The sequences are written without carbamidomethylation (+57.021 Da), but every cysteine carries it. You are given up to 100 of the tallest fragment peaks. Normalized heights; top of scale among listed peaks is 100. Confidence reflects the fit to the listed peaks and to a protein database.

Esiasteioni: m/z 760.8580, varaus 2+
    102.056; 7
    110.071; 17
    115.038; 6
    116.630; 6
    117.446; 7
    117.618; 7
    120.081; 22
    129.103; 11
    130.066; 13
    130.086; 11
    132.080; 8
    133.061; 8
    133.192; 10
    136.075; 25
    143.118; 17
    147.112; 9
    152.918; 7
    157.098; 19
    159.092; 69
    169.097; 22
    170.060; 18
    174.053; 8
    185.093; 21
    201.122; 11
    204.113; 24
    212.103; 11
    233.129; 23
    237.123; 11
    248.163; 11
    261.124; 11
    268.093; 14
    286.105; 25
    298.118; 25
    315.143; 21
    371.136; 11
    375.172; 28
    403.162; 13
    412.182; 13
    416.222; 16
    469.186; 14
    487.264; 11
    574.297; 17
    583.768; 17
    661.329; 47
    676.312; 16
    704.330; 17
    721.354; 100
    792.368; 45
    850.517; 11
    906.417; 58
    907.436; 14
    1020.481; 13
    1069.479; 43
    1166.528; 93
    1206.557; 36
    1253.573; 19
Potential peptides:
1. GLPSPYNMSSAPGSR 0.99
Modified residues: none; Chemical formula: C64H101N19O22S; Monoisotopic mass: 1519.7089 Da; Precursor error: -4.9 ppm; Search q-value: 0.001; Protein's organism: Homo sapiens; Observed mass: 1519.701 Da; Residues whose order the peaks leave open: G1-P3, P12-R15
Fragment assignments: 136.075 Imm-Y | 143.118 a2 | 416.222 y4 | 487.264 y5 | 574.297 y6 | 583.768 y11^2 | 661.329 y7 | 792.368 y8 | 906.417 y9 | 1069.479 y10 | 1166.528 y11 | 1253.573 y12

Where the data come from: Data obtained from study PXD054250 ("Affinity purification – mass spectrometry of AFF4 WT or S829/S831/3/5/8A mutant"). organism=Homo sapiens. Sample conditions: strain: HEK293T; material: cells; treatment: insulin; dose: 100 nM; time: 30 min; extract: anti-FLAG immunoprecipitation. The peptides come from proteins digested with trypsin. The measurements were made on Orbitrap Fusion Lumos. The software merged each recognised isotope cluster into one peak at charge 1.